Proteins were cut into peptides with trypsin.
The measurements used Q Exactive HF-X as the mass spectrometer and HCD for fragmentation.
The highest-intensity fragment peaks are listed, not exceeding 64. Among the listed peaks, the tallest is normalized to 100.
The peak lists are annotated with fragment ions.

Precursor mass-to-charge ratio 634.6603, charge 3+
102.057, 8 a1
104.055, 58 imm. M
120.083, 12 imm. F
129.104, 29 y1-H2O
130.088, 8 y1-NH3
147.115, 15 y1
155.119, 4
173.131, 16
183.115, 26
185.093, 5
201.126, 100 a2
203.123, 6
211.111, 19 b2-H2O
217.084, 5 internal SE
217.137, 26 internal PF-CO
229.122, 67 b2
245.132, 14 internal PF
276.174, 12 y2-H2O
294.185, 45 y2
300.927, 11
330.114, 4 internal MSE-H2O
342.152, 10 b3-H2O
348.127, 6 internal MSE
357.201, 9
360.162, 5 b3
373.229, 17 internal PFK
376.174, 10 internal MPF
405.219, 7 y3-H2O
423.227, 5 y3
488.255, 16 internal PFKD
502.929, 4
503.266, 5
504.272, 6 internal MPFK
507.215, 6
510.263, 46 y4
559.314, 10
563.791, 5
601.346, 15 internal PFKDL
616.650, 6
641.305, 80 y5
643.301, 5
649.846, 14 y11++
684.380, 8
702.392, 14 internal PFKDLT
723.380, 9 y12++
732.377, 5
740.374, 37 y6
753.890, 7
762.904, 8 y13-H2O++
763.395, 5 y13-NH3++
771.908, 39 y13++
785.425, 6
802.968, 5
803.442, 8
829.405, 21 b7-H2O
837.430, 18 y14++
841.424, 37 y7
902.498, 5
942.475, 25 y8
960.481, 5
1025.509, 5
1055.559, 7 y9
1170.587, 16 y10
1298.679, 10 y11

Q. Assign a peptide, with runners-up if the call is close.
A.
- EVMPFKDLTTVMSEFK, probability 0.99

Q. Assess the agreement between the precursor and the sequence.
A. Error in ppm: +14.5 (calculated m/z 634.6511).

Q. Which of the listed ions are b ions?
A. b2 and b3.

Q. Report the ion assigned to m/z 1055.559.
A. Assignment for m/z 1055.559: y9, i.e. the last 9 residues (LTTVMSEFK), charge 1+.